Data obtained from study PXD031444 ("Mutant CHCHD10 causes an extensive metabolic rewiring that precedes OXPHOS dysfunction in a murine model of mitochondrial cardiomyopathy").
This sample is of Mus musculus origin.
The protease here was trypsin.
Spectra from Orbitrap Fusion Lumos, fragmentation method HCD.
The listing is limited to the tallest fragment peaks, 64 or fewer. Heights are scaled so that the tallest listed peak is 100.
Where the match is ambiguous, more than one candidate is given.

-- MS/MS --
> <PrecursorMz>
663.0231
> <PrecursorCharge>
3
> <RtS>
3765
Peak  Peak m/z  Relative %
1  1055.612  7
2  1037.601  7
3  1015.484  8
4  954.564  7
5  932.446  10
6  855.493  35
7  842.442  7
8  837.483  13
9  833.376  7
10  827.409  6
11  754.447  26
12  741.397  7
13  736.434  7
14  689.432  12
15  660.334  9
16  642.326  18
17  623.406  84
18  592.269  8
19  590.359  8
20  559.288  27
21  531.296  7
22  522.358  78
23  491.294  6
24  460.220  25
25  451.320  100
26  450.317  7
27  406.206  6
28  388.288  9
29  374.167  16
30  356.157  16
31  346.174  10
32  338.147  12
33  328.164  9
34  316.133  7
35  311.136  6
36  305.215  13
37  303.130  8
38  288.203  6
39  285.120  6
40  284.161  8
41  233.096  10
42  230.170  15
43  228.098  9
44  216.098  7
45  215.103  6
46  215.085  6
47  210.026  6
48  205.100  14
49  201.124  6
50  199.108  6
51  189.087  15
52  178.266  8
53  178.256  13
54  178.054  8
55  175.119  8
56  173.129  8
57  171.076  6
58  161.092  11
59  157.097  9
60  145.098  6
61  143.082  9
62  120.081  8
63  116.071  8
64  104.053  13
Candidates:
- STGGAPTFNVTVTMTAK[TMTpro] (0.99)
Chemical formula: C80[13C]7H144N20[15N]2O28S; Theoretical neutral mass: 1986.0417 Da; Share of listed intensity explained: 72%; Bond coverage: 11 of 16; From protein: Profilin-1 (Pfn1, P62962); Neutral mass: 1986.047 Da; Stretches of unproven order: S1-T2, P6-N9
Peaks accounted for:
* 451.320 = y1
* 522.358 = y2
* 623.406 = y3
* 754.447 = y4
* 855.493 = y5
* 954.564 = y6
* 1055.612 = y7
* 189.087 = b2
* 303.130 = b4
* 374.167 = b5
* 833.376 = b9
* 932.446 = b10
* 736.434 = y4-H2O
* 837.483 = y5-H2O
* 1037.601 = y7-H2O
* 171.076 = b2-H2O
* 228.098 = b3-H2O
* 285.120 = b4-H2O
* 356.157 = b5-H2O
* 1015.484 = b11-H2O
* 161.092 = a2
* 346.174 = a5
* 173.129 = internal VT-CO
* 199.108 = internal PT
* 201.124 = internal VT
* 205.100 = internal TM-CO
* 215.085 = internal TM-H2O
* 216.098 = internal TGG
* 233.096 = internal TM
* 460.220 = internal PTFN
* 559.288 = internal PTFNV
* 660.334 = internal PTFNVT
* 104.053 = imm M
* 120.081 = imm F
* 305.215 = tag ion